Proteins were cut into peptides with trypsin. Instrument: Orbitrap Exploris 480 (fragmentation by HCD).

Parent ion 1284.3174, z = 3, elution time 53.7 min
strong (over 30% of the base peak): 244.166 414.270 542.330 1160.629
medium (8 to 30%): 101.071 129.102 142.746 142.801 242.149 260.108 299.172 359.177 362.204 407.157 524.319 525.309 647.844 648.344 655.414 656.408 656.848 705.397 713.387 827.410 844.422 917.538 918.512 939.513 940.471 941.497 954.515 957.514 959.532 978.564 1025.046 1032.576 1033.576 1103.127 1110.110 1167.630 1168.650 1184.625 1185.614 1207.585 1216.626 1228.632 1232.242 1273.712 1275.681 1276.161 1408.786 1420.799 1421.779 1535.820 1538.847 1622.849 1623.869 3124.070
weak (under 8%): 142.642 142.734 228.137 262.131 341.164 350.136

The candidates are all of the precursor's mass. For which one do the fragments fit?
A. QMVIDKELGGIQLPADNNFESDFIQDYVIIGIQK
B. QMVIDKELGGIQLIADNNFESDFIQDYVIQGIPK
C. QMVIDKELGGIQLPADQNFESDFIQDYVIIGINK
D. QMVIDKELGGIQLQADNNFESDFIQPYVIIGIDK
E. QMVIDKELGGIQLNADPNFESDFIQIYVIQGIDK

Which one? B, QMVIDKELGGIQLIADNNFESDFIQDYVIQGIPK. Matching the b and y ions to the spectrum gives 7 for A, 19 for B, 7 for C, 7 for D and 7 for E.

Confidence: 90%
Peak labels:
mz,ion
244.166,y2
1160.629,y10
414.270,y4
542.330,y5
656.848,b12 2+
359.177,b3
655.414,y6
713.387,b13 2+
1184.625,b11
1273.712,y11
957.514,b8
1623.869,y29-H2O 2+
648.344,b12-NH3 2+
1033.576,y9 M+1
917.538,y8
1032.576,y9
1622.849,y14
1420.799,y12
129.102,y1-H2O
940.471,b8-NH3
844.422,b7
1535.820,y13
260.108,b2
939.513,b8-H2O
1167.630,b11-NH3
827.410,b7-NH3
1538.847,b14
299.172,internal-GIQ
407.157,internal-QDY
101.071,a1
647.844,b12-H2O 2+
525.309,y5-NH3
1207.585,b22-NH3 2+
242.149,internal-IQ
350.136,internal-SDF
341.164,b3-H2O